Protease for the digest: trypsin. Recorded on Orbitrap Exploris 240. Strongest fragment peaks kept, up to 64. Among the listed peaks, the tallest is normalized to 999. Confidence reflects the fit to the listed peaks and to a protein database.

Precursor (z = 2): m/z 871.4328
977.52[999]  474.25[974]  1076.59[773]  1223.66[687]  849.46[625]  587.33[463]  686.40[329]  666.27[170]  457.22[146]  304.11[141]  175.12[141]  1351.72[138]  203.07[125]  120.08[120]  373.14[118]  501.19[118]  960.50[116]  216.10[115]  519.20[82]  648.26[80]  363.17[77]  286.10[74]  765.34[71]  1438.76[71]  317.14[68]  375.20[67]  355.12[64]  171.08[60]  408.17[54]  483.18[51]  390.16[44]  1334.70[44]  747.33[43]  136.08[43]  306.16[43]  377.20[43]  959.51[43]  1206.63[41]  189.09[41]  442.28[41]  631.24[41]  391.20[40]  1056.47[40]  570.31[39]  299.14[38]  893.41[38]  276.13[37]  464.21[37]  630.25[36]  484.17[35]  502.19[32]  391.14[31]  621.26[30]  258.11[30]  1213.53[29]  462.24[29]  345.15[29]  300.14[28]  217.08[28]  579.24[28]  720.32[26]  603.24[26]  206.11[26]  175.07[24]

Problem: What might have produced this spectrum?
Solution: SDTSQFVQYVLPAMR (0.99)

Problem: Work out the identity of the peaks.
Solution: 120.08: immonium F | 136.08: immonium Y | 171.08: TS-H2O internal | 175.07: a2 | 175.12: y1 | 189.09: TS internal | 203.07: b2 | 216.10: SQ internal | 217.08: DT internal | 286.10: b3-H2O | 299.14: TSQ-H2O internal | 300.14: PAM internal | 304.11: b3 | 306.16: y2 | 317.14: TSQ internal | 363.17: SQF internal | 373.14: b4-H2O | 375.20: QFV internal | 377.20: y3 | 391.14: b4 | 391.20: VQY internal | 457.22: y4-NH3 | 462.24: SQFV internal | 464.21: TSQF internal | 474.25: y4 | 501.19: b5-H2O | 519.20: b5 | 570.31: y5-NH3 | 587.33: y5 | 648.26: b6-H2O | 666.27: b6 | 686.40: y6 | 747.33: b7-H2O | 765.34: b7 | 849.46: y7 | 893.41: b8 | 960.50: y8-NH3 | 977.52: y8 | 1056.47: b9 | 1076.59: y9 | 1206.63: y10-NH3 | 1223.66: y10 | 1334.70: y11-NH3 | 1351.72: y11 | 1438.76: y12

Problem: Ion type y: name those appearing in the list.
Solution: y1, y2, y3, y4, y5, y6, y7, y8, y9, y10, y11 and y12.

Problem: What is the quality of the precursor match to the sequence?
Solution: Theory gives m/z 871.4325; the error is then +0.3 ppm.